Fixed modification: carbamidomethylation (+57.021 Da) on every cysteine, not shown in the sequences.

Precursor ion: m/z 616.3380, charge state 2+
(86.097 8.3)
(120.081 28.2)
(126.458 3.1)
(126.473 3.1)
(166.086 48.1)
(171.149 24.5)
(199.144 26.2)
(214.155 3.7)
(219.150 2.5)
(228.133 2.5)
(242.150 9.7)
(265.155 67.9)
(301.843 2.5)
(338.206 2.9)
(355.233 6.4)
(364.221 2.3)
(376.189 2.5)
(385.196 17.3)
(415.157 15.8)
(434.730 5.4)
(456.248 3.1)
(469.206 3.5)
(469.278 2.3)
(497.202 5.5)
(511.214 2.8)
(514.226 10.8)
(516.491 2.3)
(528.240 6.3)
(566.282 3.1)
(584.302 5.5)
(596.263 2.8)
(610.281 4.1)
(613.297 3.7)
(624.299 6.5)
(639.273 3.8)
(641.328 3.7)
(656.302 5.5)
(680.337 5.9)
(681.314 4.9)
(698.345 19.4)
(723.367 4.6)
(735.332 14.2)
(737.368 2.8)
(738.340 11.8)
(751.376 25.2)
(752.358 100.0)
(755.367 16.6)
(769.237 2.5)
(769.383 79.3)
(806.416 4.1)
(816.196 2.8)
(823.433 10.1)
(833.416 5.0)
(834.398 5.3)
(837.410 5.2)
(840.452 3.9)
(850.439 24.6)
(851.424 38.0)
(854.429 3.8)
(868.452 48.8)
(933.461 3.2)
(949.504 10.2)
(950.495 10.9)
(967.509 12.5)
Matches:
- QLINDNAVVVF - very high, 99%
Theoretical neutral mass: 1230.6608 Da; Precursor error: +0.5 ppm; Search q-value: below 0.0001; Source protein: Glutaredoxin domain-containing protein (SMACR_03922, A0A8S9A1F4); Order not fixed by the main ion series: Q1-L2
Ions assigned: 86.097 imm L/I; 120.081 imm F; 166.086 y1; 171.149 int. VV-CO; 199.144 int. VV; 214.155 a2; 228.133 int. IN; 242.150 b2; 265.155 y2; 338.206 b3-NH3; 355.233 b3; 364.221 y3; 415.157 int. NDNA; 469.278 b4; 584.302 b5; 680.337 b6-H2O; 681.314 b6-NH3; 698.345 b6; 751.376 b7-H2O; 752.358 b7-NH3; 769.383 b7; 840.452 a8; 850.439 b8-H2O; 851.424 b8-NH3; 868.452 b8; 949.504 b9-H2O; 950.495 b9-NH3; 967.509 b9

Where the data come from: The sample material stems from Sordaria macrospora. Conditions of this sample: strain: R19027 (wild type); genotype: wild type; genome: PRJNA391581; material: mycelium; time: 7 days; medium: BMM liquid medium; method: trypsin digestion, pH 8. Digestion protease: trypsin.